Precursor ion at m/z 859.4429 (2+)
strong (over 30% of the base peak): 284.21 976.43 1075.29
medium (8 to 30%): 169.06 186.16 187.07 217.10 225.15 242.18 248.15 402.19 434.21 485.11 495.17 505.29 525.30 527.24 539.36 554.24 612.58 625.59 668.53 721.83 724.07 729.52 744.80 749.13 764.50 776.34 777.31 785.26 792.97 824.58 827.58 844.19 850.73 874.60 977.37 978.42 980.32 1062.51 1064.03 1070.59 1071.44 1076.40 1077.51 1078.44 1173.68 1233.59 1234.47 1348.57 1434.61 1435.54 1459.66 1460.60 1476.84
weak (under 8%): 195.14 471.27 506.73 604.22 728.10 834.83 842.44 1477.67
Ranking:
#1 LQQDGTVSLGDVAWTK: 0.99
Modified residues: none
Calculated monoisotopic mass: 1716.8683 Da
Mass error: +1.7 ppm
Matched intensity: 29%
Species: Filifactor alocis
Residues the ladder does not order: L1-Q2, G5-T6, S8-L9, G10-D11, T15-K16
Peak annotations: 248.15 y2; 434.21 y3; 505.29 y4; 604.22 y5; 776.34 y7; 976.43 y9; 1075.29 y10; 1233.59 y12; 1348.57 y13; 242.18 b2; 485.11 b4; 1459.66 y14-NH3; 225.15 b2-NH3; 525.30 b5-NH3; 977.37 y9 isotope; 1076.40 y10 isotope; 1234.47 y12 isotope

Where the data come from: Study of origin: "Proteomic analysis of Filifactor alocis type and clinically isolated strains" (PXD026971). Organism(s): Filifactor alocis. Plate-grown cells (FAA, anaerobic, 3 days) suspended in PBS, digested with PreOmics iST kit; nano-LC C18 (EASY-Spray) 110 min gradient, Orbitrap Fusion DDA, HCD ion trap MS/MS; pooled reference sample for Progenesis label-free quantification. Sample conditions: material: cells; medium: fastidious anaerobe agar; time: 3 days; extract: tryptic digest (PreOmics iST). Protease for the digest: trypsin. MS instrument: Orbitrap Fusion | fragmentation: HCD. MS2 resolution: low (0.5 m/z tolerance).